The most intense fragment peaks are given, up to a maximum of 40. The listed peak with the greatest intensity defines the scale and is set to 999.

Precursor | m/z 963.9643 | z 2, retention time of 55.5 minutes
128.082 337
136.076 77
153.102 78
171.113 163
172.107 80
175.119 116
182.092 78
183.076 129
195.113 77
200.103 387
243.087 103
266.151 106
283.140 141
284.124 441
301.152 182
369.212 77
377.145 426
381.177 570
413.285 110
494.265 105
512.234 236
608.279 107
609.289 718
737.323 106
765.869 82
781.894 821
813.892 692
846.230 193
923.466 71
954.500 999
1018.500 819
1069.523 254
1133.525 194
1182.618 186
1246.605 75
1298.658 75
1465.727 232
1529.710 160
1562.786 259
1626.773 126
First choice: QATPPADIDPALETM(+15.99)ANR
ID confidence: 0.99
Alternatives: none in contention
Formula: C80H131N23O30S
Monoisotopic mass: 1925.9153 Da
Cleavages seen: 9 of 17
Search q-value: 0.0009
From protein: Proteasome 26S subunit (PTSG_03599, F2U624)
Taxon: Salpingoeca rosetta
Precursor neutral mass: 1925.914 Da
Peak assignments: y(9)-CH4SO+ = 954.500; y(15)-CH4SO++ = 781.894; y(9)+ = 1018.500; int(PPADID) = 609.289; y(15)++ = 813.892; b(4)-NH3+ = 381.177; b(3)-NH3+ = 284.124; b(2)+ = 200.103; y(15)-CH4SO+ = 1562.786; y(10)-CH4SO+ = 1069.523; int(PADID) = 512.234; y(14)-CH4SO+ = 1465.727; y(10)+ = 1133.525; b(3)+ = 301.152; y(14)+ = 1529.710; b(3)-H2O+ = 283.140; b(2)-NH3+ = 183.076; y(15)+ = 1626.773; y(1)+ = 175.119; y(5)+ = 608.279; int(PPA) = 266.151; y(6)+ = 737.323; a(2)+ = 172.107; b(2)-H2O+ = 182.092; int(PP) = 195.113; y(11)+ = 1246.605

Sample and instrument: Protease used: trypsin.